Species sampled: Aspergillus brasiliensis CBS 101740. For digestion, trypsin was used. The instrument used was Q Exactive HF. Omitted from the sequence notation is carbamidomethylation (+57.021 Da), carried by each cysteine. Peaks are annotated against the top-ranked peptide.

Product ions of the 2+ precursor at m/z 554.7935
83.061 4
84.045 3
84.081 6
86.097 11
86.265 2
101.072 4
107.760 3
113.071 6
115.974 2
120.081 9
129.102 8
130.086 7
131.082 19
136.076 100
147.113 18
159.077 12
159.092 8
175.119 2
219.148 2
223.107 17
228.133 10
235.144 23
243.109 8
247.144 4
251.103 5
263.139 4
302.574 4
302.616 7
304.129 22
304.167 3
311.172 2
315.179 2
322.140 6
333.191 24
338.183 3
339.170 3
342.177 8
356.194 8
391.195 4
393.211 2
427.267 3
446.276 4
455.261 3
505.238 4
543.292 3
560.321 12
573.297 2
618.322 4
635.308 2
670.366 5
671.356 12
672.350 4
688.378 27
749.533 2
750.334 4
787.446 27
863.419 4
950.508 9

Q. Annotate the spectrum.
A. 147.113 (y1) | 333.191 (y2) | 446.276 (y3) | 560.321 (y4) | 688.378 (y5) | 787.446 (y6) | 950.508 (y7) | 159.077 (b2) | 322.140 (b3) | 129.102 (y1-H2O) | 130.086 (y1-NH3) | 315.179 (y2-H2O) | 543.292 (y4-NH3) | 671.356 (y5-NH3) | 304.129 (b3-H2O) | 131.082 (a2) | 223.107 (int(SY-CO)) | 228.133 (int(VQ)) | 235.144 (int(YV-CO)) | 243.109 (int(QN)) | 251.103 (int(SY)) | 263.139 (int(YV)) | 342.177 (int(VQN)) | 356.194 (int(QNI)) | 391.195 (int(YVQ)) | 455.261 (int(VQNI)) | 505.238 (int(YVQN)) | 84.045 (Imm-Q-NH3) | 84.081 (Imm-K-NH3) | 86.097 (Imm-L/I) | 101.072 (Imm-Q) | 136.076 (Imm-Y) | 159.092 (Imm-W)

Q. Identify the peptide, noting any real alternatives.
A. ASYVQNIWK
Probability correct: 0.99
Next best: none close